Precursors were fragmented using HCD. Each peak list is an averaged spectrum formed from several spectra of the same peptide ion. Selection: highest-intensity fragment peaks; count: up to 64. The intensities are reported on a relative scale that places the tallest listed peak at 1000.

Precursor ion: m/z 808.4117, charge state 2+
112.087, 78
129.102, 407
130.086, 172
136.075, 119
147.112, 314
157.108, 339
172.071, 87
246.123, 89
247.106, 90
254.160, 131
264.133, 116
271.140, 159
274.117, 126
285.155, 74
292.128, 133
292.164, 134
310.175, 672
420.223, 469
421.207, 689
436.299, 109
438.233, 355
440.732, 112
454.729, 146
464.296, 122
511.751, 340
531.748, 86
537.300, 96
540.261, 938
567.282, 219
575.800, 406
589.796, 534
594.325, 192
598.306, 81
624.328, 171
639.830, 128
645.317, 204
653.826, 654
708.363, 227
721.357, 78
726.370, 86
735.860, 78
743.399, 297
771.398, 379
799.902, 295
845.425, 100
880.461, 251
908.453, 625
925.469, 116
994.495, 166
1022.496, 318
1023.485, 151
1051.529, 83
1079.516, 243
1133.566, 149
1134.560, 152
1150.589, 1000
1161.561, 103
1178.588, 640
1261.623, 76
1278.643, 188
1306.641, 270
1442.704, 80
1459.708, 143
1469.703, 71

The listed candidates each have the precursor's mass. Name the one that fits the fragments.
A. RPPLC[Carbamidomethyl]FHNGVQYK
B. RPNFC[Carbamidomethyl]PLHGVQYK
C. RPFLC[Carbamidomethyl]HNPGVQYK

It's A: RPPLC[Carbamidomethyl]FHNGVQYK.

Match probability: 99%
Annotated peaks: {"Imm-R-NH3": 112.087, "y_1-H2O": 129.102, "y_1-NH3": 130.086, "Imm-Y": 136.075, "y_1": 147.112, "int. NG": 172.071, "int. LC[Carbamidomethyl]-CO": 246.123, "b_2": 254.160, "int. QY-CO": 264.133, "int. NGV": 271.140, "int. LC[Carbamidomethyl]": 274.117, "int. GVQ": 285.155, "int. QY": 292.128, "y_2-H2O": 292.164, "y_2": 310.175, "y_3-H2O": 420.223, "y_3-NH3": 421.207, "a_4": 436.299, "y_3": 438.233, "b_7^2+": 454.729, "b_4": 464.296, "b_8^2+": 511.751, "b_9-NH3^2+": 531.748, "y_4": 537.300, "b_9^2+": 540.261, "b_10^2+": 589.796, "y_5": 594.325, "b_5": 624.328, "b_11-NH3^2+": 645.317, "b_11^2+": 653.826, "y_6": 708.363, "a_6": 743.399, "b_6": 771.398, "prec-NH3^2+": 799.902, "y_7": 845.425, "a_7": 880.461, "b_7": 908.453, "a_8": 994.495, "b_8": 1022.496, "b_8 13C": 1023.485, "a_9": 1051.529, "b_9": 1079.516, "a_10": 1150.589, "b_10-NH3": 1161.561, "b_10": 1178.588, "a_11": 1278.643, "b_11": 1306.641, "y_12": 1459.708, "b_12": 1469.703}